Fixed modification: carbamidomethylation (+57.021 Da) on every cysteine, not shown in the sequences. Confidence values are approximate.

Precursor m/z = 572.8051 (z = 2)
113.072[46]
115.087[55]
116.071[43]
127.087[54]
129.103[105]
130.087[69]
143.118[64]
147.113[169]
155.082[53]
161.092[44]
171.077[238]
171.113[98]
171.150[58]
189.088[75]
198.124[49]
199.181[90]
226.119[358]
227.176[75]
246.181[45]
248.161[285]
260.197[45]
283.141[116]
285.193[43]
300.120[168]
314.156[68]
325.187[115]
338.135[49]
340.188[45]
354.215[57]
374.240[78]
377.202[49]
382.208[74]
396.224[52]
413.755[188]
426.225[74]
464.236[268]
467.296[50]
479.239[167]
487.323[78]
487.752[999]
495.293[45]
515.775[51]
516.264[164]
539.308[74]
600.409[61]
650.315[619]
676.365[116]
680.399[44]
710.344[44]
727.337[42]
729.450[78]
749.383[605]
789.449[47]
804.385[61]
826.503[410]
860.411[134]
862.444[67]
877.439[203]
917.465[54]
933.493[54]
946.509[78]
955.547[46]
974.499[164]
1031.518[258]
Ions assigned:
y1 +K	147.113
y2 +T	248.161
y3 +E	377.202
y4 +S	464.236
y5 +W	650.315
y6 +V	749.383
y7 +Q	877.439
y8 +P	974.499
y8 2+	487.752
y9 +G	1031.518
y9 2+	516.264
b2 +LG	171.113
b4 +PQ	396.224
b5 +V	495.293
y1-H2O	129.103
y1-NH3	130.087
y7-NH3	860.411
y8-NH3 2+	479.239
a2	143.118
a5	467.296
int. GP-CO	127.087
int. GP	155.082
int. PQ-CO	198.124
int. PQ	226.119
int. GPQ	283.141
int. PQV	325.187
int. GPQV	382.208
int. PQVWSE	727.337
Proposed peptides: {"LGPQVWSETK": "99%"}
Modified residues: none
Chemical formula: C52H81N13O16
Calculated mass: 1143.5924 Da
Error: +2.8 ppm
Bonds covered: 9 of 9
Source protein: Protein OS-9 (OS9, Q13438)
Precursor neutral mass: 1143.596 Da
Order not shown by the fragments: none

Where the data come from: The sample was prepared from Homo sapiens. Peptide fragmentation: HCD.